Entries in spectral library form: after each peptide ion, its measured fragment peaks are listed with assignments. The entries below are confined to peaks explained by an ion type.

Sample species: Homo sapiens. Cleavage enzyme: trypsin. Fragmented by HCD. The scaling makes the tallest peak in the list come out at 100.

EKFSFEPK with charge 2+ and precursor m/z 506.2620
* x: 120.081 | ab: 25.8 | annotation: imm F
* x: 129.102 | ab: 100.0 | annotation: y1-H2O+
* x: 130.087 | ab: 11.7 | annotation: y1-NH3+
* x: 147.113 | ab: 20.8 | annotation: y1+
* x: 226.155 | ab: 22.5 | annotation: y2-H2O+
* x: 240.134 | ab: 28.4 | annotation: b2-H2O+
* x: 244.166 | ab: 86.2 | annotation: y2+
* x: 258.145 | ab: 4.0 | annotation: b2+
* x: 355.197 | ab: 18.4 | annotation: y3-H2O+
* x: 387.202 | ab: 10.0 | annotation: b3-H2O+
* x: 497.259 | ab: 4.8 | annotation: prec-H2O++
* x: 511.216 | ab: 3.7 | annotation: internal FSFE
* x: 520.277 | ab: 4.5 | annotation: y4+
* x: 607.308 | ab: 30.4 | annotation: y5+
* x: 754.378 | ab: 42.7 | annotation: y6+
Estimated confidence: 99%